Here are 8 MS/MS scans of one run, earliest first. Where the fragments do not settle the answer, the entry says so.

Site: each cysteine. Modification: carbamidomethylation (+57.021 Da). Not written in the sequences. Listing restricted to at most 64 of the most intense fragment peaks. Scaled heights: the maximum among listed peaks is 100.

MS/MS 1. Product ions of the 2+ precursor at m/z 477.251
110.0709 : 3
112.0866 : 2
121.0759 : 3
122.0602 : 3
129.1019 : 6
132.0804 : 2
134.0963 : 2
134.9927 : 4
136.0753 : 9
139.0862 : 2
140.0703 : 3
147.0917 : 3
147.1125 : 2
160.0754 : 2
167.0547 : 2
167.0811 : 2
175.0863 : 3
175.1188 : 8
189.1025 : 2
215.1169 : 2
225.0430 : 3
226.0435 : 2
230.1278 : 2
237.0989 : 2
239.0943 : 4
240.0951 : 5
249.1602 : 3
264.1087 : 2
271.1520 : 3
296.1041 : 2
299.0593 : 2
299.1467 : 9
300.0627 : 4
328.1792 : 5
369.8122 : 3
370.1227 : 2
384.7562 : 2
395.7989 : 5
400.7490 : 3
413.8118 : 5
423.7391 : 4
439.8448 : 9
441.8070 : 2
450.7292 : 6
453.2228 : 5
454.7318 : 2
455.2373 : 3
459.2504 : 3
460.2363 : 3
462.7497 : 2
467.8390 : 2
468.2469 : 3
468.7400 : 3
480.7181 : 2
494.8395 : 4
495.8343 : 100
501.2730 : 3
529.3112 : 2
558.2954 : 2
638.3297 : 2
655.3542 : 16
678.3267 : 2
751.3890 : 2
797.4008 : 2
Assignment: (fo)-NRPGPQTR [0.80]
Interpreted peaks: 175.1188: y1; 501.2730: y4; 558.2954: y5; 655.3542: y6; 328.1792: y6++; 299.1467: b2; 453.2228: b4; 678.3267: b6; 638.3297: y6-NH3; 271.1520: a2; 468.2469: p-H2O++; 468.7400: p-NH3++; 112.0866: imm. R-NH3

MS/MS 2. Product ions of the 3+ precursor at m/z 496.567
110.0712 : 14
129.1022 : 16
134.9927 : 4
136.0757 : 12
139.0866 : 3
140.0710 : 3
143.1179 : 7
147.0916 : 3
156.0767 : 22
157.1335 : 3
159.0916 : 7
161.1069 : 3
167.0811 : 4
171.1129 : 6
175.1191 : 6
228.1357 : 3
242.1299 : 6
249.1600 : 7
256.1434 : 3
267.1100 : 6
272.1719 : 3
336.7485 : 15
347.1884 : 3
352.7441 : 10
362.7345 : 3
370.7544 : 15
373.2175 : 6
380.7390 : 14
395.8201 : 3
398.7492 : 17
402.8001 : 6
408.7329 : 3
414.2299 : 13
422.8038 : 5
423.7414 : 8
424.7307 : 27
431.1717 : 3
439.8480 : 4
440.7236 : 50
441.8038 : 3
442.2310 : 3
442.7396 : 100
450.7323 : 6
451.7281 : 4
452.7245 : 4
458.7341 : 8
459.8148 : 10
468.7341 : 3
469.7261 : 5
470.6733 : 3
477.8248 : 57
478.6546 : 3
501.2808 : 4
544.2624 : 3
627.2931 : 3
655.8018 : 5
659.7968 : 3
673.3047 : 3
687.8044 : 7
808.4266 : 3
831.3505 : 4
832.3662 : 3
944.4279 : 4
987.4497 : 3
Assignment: LGGGSEDAKEIM(ox)QH [0.90]
Modifications: oxidation on M12 | Theoretical neutral mass: 1486.6722 Da | Intensity explained: 14% | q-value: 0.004 | Source protein: RAC-alpha serine/threonine-protein kinase (AKT1, P31749) | Protein positions: 392-405
Interpreted peaks: 156.0767: y1; 431.1717: y3; 544.2624: y4; 673.3047: y5; 987.4497: y8; 687.8044: y13++; 171.1129: b2; 228.1357: b3; 944.4279: b10; 267.1100: y2-NH3; 655.8018: y13-CH4SO++; 143.1179: a2; 110.0712: imm. H

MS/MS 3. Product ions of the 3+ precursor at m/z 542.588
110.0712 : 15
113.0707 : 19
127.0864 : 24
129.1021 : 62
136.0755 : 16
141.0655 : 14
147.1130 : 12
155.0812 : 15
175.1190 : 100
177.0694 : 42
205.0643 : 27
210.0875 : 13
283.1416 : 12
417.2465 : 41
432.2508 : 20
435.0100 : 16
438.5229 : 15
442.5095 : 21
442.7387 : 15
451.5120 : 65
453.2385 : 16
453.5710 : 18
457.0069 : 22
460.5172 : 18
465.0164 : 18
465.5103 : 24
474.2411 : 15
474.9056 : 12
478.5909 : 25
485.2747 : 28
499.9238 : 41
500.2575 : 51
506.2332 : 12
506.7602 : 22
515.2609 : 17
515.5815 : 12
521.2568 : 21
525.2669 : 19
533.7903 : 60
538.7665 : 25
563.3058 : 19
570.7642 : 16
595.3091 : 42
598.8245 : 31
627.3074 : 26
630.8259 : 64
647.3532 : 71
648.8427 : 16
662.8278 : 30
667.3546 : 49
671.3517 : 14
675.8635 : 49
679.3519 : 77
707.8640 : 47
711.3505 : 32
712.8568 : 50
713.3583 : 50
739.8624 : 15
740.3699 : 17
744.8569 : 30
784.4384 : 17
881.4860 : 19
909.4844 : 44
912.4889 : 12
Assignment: M(ox)GPAIERMGLSM(diox)ER [0.45]; else M(ox)GPAIERM(diox)GLSMER [0.45]
Positional isomers that this scan does not fully resolve.
Source protein: Heterogeneous nuclear ribonucleoprotein M (HNRNPM, P52272) | Protein positions: 518-531
Interpreted peaks under the best match: 175.1190: y1; 506.2332: y8++; 570.7642: y9++; 627.3074: y10++; 662.8278: y11++; 711.3505: y12++; 739.8624: y13++; 205.0643: b2; 141.0655: b2-CH4SO; 177.0694: a2; 521.2568: p-CH4SO+++; 740.3699: y13++ M+1

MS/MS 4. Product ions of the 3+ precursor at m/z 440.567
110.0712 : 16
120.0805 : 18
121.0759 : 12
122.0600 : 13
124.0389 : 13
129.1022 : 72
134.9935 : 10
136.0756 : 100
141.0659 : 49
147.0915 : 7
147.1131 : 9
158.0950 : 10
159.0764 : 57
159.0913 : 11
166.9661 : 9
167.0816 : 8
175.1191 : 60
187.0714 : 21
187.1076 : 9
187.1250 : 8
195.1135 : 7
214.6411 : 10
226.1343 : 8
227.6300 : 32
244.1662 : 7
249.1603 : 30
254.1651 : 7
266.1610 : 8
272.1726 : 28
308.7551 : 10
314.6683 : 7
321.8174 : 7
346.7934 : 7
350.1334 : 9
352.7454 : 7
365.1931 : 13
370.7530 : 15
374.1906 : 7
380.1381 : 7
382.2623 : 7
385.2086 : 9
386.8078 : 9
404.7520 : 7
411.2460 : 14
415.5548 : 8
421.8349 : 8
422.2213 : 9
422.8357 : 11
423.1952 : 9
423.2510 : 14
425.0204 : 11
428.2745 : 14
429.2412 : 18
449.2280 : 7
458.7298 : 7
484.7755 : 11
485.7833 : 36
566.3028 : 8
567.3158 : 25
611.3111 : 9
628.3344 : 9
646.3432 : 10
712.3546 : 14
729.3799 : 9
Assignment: GEYIKN(deam)WRPR [0.90]
Modifications: deamidation on N6 | Theoretical neutral mass: 1318.6782 Da | Intensity explained: 43% | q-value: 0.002 | Source protein: RAC-gamma serine/threonine-protein kinase (AKT3, Q9Y243) | Protein positions: 16-25
Interpreted peaks: 175.1191: y1; 272.1726: y2; 428.2745: y3; 214.6411: y3++; 729.3799: y5; 365.1931: y5++; 429.2412: y6++; 485.7833: y7++; 567.3158: y8++; 187.0714: b2; 350.1334: b3; 158.0950: y1-NH3; 411.2460: y3-NH3; 712.3546: y5-NH3; 159.0764: a2; 136.0756: imm. Y; 159.0913: imm. W

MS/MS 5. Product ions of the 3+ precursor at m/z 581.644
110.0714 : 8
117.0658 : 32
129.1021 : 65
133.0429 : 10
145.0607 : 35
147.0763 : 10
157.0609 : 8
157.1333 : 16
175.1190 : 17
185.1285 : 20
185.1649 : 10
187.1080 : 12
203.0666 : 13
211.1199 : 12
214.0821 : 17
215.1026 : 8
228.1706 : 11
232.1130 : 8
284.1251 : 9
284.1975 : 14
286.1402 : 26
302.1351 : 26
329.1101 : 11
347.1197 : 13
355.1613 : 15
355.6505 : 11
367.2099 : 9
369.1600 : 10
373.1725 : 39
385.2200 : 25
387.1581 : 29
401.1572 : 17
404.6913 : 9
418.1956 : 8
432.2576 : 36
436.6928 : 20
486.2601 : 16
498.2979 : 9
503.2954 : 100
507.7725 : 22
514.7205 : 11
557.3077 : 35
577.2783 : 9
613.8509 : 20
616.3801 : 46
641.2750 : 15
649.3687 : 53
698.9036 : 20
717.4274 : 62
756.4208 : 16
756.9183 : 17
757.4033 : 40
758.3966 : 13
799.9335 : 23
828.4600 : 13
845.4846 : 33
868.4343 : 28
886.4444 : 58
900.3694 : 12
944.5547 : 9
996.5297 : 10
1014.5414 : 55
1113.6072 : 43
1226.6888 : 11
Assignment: not identified

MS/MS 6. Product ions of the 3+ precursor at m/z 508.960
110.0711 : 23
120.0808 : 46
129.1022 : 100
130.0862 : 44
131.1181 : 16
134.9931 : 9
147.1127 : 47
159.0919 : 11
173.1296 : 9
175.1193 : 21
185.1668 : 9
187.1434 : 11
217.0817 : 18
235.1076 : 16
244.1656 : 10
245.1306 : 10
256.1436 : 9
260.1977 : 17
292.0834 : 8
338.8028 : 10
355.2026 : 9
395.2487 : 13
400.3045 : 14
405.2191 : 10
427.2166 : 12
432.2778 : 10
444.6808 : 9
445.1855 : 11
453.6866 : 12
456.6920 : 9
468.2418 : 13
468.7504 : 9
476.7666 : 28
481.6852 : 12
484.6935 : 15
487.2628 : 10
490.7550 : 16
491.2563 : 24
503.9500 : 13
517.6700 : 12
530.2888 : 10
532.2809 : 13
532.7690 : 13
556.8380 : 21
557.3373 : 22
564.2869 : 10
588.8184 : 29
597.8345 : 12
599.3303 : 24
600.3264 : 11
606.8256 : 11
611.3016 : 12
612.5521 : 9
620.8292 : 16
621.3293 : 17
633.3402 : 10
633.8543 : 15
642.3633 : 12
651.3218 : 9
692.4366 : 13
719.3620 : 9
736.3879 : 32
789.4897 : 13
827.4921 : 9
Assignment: LQNSRHPFLTALK [0.99]
Modifications: none | Theoretical neutral mass: 1523.8572 Da | Intensity explained: 45% | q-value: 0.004 | Source protein: RAC-alpha serine/threonine-protein kinase (AKT1, P31749) | Protein positions: 202-214
Interpreted peaks: 147.1127: y1; 260.1977: y2; 432.2778: y4; 692.4366: y6; 789.4897: y7; 395.2487: y7++; 642.3633: y11++; 599.3303: b5; 736.3879: b6; 490.7550: b8++; 633.3402: b11++; 129.1022: y1-H2O; 130.0862: y1-NH3; 633.8543: y11-NH3++; 719.3620: b6-NH3; 588.8184: b10-H2O++; 110.0711: imm. H; 120.0808: imm. F

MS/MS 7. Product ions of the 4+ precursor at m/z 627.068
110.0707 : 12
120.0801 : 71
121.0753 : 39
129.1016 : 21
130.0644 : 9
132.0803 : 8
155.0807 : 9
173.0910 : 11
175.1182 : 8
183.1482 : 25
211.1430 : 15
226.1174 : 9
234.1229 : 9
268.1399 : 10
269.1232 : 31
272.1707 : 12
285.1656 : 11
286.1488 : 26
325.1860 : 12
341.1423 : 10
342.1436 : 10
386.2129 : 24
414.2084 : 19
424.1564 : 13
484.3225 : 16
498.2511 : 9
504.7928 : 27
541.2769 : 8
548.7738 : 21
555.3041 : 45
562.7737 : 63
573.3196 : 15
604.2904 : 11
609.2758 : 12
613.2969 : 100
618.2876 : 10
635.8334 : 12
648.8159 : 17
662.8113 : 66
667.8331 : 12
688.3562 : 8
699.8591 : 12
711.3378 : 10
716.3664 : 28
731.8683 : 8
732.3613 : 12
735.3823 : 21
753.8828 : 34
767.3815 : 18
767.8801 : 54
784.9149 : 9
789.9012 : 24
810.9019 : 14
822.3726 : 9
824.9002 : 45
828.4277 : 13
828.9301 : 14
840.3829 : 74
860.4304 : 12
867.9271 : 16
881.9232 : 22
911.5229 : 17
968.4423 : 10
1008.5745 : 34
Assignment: EAPLNNFSVAQCQLM(ox)KTERPR [0.85]
Modifications: oxidation on M15 | Theoretical neutral mass: 2504.2264 Da | Intensity explained: 16% | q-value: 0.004 | Source protein: RAC-alpha serine/threonine-protein kinase (AKT1, P31749) | Protein positions: 49-69
Interpreted peaks: 175.1182: y1; 272.1707: y2; 667.8331: y10++; 731.8683: y11++; 767.3815: y12++; 860.4304: y14++; 635.8334: y10-CH4SO++; 699.8591: y11-CH4SO++; 735.3823: y12-CH4SO++; 828.4277: y14-CH4SO++; 173.0910: a2; 120.0801: imm. F; 828.9301: y14-CH4SO++ M+1

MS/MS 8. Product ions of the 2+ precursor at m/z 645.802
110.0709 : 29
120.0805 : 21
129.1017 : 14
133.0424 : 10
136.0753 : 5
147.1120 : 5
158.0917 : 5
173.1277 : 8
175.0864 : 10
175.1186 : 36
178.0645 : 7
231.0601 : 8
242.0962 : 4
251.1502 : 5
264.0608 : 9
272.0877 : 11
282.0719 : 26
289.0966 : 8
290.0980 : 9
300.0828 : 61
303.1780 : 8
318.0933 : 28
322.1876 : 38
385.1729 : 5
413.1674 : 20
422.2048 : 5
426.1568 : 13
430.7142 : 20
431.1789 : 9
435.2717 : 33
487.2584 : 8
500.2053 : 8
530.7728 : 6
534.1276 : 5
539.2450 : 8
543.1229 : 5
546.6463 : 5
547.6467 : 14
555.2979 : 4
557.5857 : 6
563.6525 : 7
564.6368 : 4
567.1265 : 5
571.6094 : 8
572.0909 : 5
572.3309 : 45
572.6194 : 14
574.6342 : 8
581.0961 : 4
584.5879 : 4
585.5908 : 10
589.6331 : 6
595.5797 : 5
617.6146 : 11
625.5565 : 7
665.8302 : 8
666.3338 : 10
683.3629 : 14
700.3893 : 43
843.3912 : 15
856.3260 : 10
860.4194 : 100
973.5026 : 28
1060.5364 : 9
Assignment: (fo)-DSSLCQHLFR [0.90]
Modifications: formylation on the N-terminus | Theoretical neutral mass: 1289.5823 Da | Intensity explained: 69% | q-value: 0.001 | Source protein: GATOR2 complex protein WDR24 (WDR24, Q96S15) | Protein positions: 320-329
Interpreted peaks: 175.1186: y1; 322.1876: y2; 435.2717: y3; 572.3309: y4; 700.3893: y5; 860.4194: y6; 430.7142: y6++; 973.5026: y7; 487.2584: y7++; 1060.5364: y8; 530.7728: y8++; 231.0601: b2; 318.0933: b3; 431.1789: b4; 856.3260: b7; 158.0917: y1-NH3; 683.3629: y5-NH3; 843.3912: y6-NH3; 422.2048: y6-NH3++; 300.0828: b3-H2O; 413.1674: b4-H2O; 290.0980: a3; 251.1502: internal HL; 289.0966: internal CQ; 426.1568: internal CQH; 110.0709: imm. H; 120.0805: imm. F; 133.0424: imm. C(cam)

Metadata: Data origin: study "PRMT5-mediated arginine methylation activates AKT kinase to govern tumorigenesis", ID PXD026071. Sample organism: Homo sapiens. The study asks whether arginine methylation directly regulates AKT kinase activity and identifies PRMT5-mediated symmetric dimethylation of AKT1 at R391. For mass spectrometry, HA-AKT1 was expressed in HEK293T cells, immunoprecipitated, gel-purified and digested to map the methylation site. Conditions of this sample: strain: HEK293T; material: cells; genotype: HA-AKT1 overexpression; time: 48 h post transfection; extract: HA immunoprecipitation, AKT1 gel band. Digestion was done with trypsin. Measured on Orbitrap Fusion Lumos (HCD).